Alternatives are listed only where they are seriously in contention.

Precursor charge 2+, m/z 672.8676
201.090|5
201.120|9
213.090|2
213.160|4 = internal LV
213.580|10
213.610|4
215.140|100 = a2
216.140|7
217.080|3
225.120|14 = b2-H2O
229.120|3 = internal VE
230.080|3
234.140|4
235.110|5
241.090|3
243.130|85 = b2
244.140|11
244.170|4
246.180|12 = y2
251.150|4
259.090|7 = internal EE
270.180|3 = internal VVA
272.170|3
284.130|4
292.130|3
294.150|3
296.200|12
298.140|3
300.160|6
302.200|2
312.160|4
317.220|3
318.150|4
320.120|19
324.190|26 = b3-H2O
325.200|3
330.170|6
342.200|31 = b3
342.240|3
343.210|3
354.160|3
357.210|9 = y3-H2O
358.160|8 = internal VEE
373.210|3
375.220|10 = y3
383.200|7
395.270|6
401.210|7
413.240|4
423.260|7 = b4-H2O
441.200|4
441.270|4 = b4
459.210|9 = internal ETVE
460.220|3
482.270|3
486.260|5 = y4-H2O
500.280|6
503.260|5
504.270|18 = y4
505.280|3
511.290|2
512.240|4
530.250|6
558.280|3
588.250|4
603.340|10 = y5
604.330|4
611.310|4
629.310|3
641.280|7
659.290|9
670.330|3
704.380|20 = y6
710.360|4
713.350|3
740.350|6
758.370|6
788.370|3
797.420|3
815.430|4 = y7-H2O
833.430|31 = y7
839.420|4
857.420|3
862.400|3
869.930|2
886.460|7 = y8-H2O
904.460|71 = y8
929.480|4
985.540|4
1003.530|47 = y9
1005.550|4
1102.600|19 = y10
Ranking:
1. ELVVAETVEEVK, probability 99%
Modifications: none | Molecular formula: C59H101N13O22 | Monoisotopic mass: 1343.7184 Da | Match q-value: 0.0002 | Measured neutral mass: 1343.721 Da | Residues whose order the peaks leave open: E1-L2, V11-K12

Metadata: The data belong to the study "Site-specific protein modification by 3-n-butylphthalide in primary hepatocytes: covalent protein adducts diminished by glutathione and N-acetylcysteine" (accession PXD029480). organism=Rattus norvegicus. Protein digestion was performed with trypsin. Acquisition instrument: Q Exactive HF-X.